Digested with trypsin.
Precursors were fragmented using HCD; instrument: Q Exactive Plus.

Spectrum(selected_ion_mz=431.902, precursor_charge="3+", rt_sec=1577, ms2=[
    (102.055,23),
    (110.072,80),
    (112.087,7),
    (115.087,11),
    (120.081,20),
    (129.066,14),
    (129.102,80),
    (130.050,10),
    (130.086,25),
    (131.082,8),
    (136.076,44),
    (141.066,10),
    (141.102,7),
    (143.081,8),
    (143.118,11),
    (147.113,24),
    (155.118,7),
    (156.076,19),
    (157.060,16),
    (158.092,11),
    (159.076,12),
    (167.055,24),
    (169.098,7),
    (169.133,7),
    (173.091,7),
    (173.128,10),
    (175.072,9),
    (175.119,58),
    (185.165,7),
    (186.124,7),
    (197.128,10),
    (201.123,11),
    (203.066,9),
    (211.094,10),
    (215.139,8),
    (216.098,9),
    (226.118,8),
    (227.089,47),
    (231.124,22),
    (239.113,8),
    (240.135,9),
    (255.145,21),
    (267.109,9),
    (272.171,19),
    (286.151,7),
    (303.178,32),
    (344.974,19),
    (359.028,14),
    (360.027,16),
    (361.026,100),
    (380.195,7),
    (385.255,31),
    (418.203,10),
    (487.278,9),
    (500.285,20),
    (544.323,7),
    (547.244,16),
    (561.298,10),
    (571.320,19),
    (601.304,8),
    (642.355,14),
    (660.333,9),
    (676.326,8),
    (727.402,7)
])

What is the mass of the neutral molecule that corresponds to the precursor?
A neutral mass of 1292.684 Da follows from (m/z − 1.00728) × 3.

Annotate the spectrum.
102.055 [a1], 110.072 [Imm-H], 112.087 [Imm-R-NH3], 158.092 [y1-NH3], 175.119 [y1], 240.135 [b2-H2O], 255.145 [y2-NH3], 272.171 [y2], 385.255 [y3], 500.285 [y4], 571.320 [y5], 642.355 [y6]

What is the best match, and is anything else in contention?
EKKHEAADLPR (firm, 98%)

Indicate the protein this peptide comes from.
ATP sulfurylase 1, chloroplastic (APS1, Q9LIK9), residues 70 to 80; the same sequence is also encoded elsewhere (other genes: 2).